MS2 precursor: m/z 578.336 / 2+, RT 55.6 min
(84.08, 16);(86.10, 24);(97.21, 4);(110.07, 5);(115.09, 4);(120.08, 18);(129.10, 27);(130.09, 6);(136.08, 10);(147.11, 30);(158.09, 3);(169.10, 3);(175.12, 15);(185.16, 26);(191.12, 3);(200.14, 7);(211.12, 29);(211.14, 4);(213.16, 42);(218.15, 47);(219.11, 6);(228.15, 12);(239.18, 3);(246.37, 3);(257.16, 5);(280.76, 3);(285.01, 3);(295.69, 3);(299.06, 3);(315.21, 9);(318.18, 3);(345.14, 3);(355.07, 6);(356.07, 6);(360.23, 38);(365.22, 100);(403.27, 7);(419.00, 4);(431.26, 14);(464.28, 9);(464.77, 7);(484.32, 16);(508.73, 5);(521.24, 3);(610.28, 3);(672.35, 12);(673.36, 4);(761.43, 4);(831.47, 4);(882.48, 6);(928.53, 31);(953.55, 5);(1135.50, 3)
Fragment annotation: [(175.12, "y1"), (484.32, "y4"), (831.47, "y7"), (928.53, "y8"), (464.77, "y8++"), (228.15, "b2"), (672.35, "b6"), (882.48, "b8"), (158.09, "y1-NH3"), (257.16, "y2-NH3"), (211.12, "b2-NH3"), (86.10, "L/I immonium"), (120.08, "F immonium")]
Possible sequences:
  ARPAFEPLVR 0.99
Calculated mass: 1154.6560 Da; Intensity explained: 27%; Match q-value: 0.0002; Measured neutral mass: 1154.657 Da

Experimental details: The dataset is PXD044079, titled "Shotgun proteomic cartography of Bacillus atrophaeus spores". The material is from Bacillus atrophaeus ATCC 9372. Sample details: strain: ATCC 9372; material: spores; extract: SDS-PAGE single band, trypsin digest. The digesting enzyme was trypsin. The mass spectrometer was Q Exactive HF.